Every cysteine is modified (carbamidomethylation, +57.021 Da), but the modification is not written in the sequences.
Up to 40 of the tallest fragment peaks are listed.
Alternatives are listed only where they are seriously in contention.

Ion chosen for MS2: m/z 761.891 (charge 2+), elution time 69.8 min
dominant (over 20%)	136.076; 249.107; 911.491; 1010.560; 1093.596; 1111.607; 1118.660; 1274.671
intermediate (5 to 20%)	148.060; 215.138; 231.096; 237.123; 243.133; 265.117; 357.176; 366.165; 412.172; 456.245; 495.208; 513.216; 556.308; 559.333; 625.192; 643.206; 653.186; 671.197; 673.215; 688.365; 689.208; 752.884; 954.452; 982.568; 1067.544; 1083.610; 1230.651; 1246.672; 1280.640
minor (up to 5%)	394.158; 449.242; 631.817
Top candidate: LENVIRDAVTYTE [99%]
Modified residues: none; Intensity explained: 85%; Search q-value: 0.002; Protein match: Histone H4 (H4C1, P62805); Position in protein: 63-75; Organism: Homo sapiens; Neutral mass: 1521.767 Da; Order not fixed by the main ion series: L1-E2, R6-A8
Fragment matches:
- 148.06: y1
- 249.11: y2
- 412.17: y3
- 513.22: y4
- 954.45: y8
- 1067.54: y9
- 1280.64: y11
- 243.13: b2
- 357.18: b3
- 456.25: b4
- 911.49: b8
- 1010.56: b9
- 1111.61: b10
- 556.31: b10++
- 1274.67: b11
- 688.37: b12++
- 231.10: y2-H2O
- 394.16: y3-H2O
- 495.21: y4-H2O
- 631.82: y11-H2O++
- 1093.60: b10-H2O
- 215.14: a2
- 982.57: a9
- 1083.61: a10
- 1246.67: a11
- 752.88: parent-H2O++
- 237.12: internal TY-CO
- 265.12: internal TY
- 366.17: internal TYT
- 136.08: imm. Y

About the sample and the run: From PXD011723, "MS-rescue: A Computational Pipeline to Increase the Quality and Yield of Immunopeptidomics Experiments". Material from Homo sapiens was analysed. The sample: strain: Jurkat; material: cells; health: T-cell acute lymphoblastic leukemia; treatment: lysis with sodium deoxycholate; dose: 0.25% (w/v); extract: HLA class I immunoprecipitation (W6/32); fraction: pooled even fractions. Digestion protocol: none (no protease). The instrument was Orbitrap Fusion Lumos.